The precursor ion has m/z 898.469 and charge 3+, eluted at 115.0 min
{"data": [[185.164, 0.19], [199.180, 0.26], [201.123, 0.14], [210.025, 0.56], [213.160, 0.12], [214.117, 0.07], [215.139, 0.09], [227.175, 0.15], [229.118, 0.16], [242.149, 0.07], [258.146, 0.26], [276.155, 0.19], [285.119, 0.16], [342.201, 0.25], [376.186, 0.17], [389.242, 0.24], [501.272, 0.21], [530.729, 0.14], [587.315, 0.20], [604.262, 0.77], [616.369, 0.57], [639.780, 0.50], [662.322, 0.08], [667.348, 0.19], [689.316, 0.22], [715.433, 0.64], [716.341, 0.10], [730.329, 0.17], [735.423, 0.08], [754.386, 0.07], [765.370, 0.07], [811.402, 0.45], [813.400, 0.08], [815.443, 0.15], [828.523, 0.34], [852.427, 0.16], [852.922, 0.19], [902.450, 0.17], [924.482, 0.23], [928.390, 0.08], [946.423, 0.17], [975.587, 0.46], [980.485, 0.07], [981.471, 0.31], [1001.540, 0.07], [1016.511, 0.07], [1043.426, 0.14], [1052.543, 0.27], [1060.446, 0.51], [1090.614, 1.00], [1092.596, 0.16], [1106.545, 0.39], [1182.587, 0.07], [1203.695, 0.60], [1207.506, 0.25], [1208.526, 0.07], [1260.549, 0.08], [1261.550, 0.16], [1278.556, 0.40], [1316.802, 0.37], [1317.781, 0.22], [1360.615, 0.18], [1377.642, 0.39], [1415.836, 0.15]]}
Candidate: IDGSN[Deamidated]NTGSVNFAVILDFLVNLLEK
Confidence in the match: about even
Next best: IDGSNN[Deamidated]TGSVNFAVILDFLVNLLEK (about even)
The peaks do not settle the modification site.
Precursor neutral mass: 2692.385 Da
Interpreted peaks, taking the likeliest candidate: 276.155 (y2), 389.242 (y3), 616.369 (y5), 715.433 (y6), 828.523 (y7), 975.587 (y8), 1090.614 (y9), 1203.695 (y10), 1316.802 (y11), 1415.836 (y12), 229.118 (b2), 946.423 (b10), 1060.446 (b11), 1207.506 (b12), 1278.556 (b13), 1377.642 (b14), 735.423 (y13-NH3²⁺), 928.390 (b10-H2O), 1043.426 (b11-NH3), 1260.549 (b13-H2O), 1261.550 (b13-NH3), 1360.615 (b14-NH3), 201.123 (a2), 258.146 (a3), 185.164 (VI-CO internal), 199.180 (IL-CO internal), 213.160 (VI internal), 214.117 (VN internal), 227.175 (IL internal), 342.201 (ILD internal), 376.186 (LDF internal)

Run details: The biological material was derived from Homo sapiens. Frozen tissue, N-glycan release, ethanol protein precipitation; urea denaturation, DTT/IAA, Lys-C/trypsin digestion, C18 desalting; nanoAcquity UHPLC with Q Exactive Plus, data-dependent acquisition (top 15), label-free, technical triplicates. Sample details: material: lung tissue; clinical group: adjacent non-malignant lung tissue; method: nanoLC-MS/MS, Q Exactive Plus, data-dependent, label-free. Ion dissociation was performed by HCD.